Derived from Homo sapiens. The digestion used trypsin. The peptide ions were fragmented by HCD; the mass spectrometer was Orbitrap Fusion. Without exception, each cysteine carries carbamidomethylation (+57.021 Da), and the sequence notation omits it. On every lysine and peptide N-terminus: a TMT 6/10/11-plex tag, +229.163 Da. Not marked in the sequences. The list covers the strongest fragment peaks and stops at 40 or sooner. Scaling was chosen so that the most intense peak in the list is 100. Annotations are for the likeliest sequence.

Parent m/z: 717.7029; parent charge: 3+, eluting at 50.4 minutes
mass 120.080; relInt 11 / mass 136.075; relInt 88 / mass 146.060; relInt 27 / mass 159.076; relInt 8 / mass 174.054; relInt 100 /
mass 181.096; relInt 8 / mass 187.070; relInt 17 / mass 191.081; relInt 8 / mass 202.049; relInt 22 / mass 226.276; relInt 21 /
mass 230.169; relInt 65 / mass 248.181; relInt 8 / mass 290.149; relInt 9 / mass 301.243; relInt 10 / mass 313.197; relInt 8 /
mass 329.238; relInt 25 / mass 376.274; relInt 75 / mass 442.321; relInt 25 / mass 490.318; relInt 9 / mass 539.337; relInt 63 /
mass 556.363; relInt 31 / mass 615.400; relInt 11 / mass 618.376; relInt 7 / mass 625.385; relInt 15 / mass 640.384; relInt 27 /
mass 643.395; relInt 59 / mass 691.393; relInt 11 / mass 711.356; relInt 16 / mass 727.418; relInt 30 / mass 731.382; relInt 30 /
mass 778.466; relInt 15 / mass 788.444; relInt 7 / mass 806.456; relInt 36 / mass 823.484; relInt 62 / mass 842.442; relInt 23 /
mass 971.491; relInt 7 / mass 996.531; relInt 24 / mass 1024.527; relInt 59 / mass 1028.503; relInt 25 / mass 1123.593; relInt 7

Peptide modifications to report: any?
Yes. Mods: dioxidation on W6.

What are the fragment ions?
[(376.274, "y(1)+"), (539.337, "y(2)+"), (640.384, "y(3)+"), (727.418, "y(4)+"), (842.442, "y(5)+"), (971.491, "y(6)+"), (1028.503, "y(7)+"), (329.238, "b(1)+"), (442.321, "b(2)+"), (556.363, "b(3)+"), (643.395, "b(4)+"), (806.456, "b(5)+"), (1024.527, "b(6)+"), (1123.593, "b(7)+"), (625.385, "b(4)-H2O+"), (788.444, "b(5)-H2O+"), (301.243, "a(1)+"), (615.400, "a(4)+"), (778.466, "a(5)+"), (996.531, "a(6)+"), (159.076, "int(GE-CO)"), (187.070, "int(GE)"), (136.075, "Y immonium"), (230.169, "intact tag")]

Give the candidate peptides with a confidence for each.
VLNSYW(diox)VGEDSTYK (90%)

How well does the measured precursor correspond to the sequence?
By calculation the m/z is 717.7052, which means an error of -3.2 ppm.

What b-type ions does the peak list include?
b1, b2, b3, b4, b5, b6 and b7.